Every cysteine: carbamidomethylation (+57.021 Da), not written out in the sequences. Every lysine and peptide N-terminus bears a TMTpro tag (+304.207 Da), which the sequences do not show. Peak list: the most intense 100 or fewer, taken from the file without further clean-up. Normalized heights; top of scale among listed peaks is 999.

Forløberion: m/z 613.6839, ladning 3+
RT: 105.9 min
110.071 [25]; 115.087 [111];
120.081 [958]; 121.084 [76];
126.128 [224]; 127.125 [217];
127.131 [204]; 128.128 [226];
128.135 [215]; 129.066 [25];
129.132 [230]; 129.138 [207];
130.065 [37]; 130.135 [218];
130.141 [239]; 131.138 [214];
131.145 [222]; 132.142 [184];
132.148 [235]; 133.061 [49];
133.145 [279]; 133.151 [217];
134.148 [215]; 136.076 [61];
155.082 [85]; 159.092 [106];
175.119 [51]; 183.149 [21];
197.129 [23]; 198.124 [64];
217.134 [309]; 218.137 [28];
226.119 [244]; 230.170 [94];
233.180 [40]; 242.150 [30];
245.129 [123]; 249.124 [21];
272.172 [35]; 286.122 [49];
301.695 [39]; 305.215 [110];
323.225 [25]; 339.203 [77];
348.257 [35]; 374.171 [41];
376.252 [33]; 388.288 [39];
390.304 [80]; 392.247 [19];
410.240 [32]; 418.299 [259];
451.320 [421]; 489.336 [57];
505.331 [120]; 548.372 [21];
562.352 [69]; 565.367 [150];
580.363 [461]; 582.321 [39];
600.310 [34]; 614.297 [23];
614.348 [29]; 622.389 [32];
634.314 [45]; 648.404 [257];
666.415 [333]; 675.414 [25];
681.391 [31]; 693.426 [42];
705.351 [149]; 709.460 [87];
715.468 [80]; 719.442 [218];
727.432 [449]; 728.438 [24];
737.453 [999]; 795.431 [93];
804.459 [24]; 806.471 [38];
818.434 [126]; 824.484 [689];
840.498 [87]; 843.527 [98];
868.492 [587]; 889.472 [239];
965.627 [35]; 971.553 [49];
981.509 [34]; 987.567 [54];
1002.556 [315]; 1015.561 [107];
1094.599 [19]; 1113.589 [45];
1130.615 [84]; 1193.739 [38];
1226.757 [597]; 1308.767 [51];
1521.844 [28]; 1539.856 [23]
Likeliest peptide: IFTAMFPFEK (99%)
PTMs: only the fixed ones | Molecular formula: C77[13C]14H137N13[15N]4O20S | Theoretical neutral mass: 1838.0298 Da | Mass error: +0.1 ppm | Matched intensity: 73% | Backbone bonds with an ion: 9 of 9 | Protein: Integrin subunit alpha D (Itgam, A0A0G2K4L8) | Protein positions: 760-769 | Species: Rattus norvegicus | Stretches of unproven order: none
Ions assigned:
120.081 imm. F
121.084 imm. F M+1
126.128 reporter ion
127.125 reporter ion
127.131 reporter ion
128.128 reporter ion
128.135 reporter ion
129.132 reporter ion
129.138 reporter ion
130.135 reporter ion
130.141 reporter ion
131.138 reporter ion
131.145 reporter ion
132.142 reporter ion
132.148 reporter ion
133.145 reporter ion
133.151 reporter ion
134.148 reporter ion
217.134 int. FP-CO
218.137 int. FP-CO M+1
245.129 int. FP
249.124 int. FT
305.215 cleaved tag
374.171 int. PFE
390.304 a1+
418.299 b1+
451.320 y1+
562.352 y2-H2O+
565.367 b2+
580.363 y2+
648.404 b3-H2O+
666.415 b3+
709.460 a4+
719.442 b4-H2O+
727.432 y3+
728.438 y3+ M+1
737.453 b4+
806.471 y4-H2O+
824.484 y4+
840.498 a5+
868.492 b5+
971.553 y5+
987.567 a6+
1015.561 b6+
1094.599 b7-H2O+

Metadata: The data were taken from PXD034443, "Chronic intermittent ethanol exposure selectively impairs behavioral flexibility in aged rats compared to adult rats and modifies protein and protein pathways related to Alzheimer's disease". The sample is from Rattus norvegicus. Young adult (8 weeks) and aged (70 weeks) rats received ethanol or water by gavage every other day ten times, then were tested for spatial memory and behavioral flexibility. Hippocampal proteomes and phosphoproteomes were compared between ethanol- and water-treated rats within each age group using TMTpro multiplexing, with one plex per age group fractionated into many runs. Experimental condition: material: hippocampus; time: young adult (8 weeks old at start); tmt mix: ethanol gavage and water gavage rats; fraction: 2. The enzyme used for digestion was trypsin. MS/MS acquired on Q Exactive HF.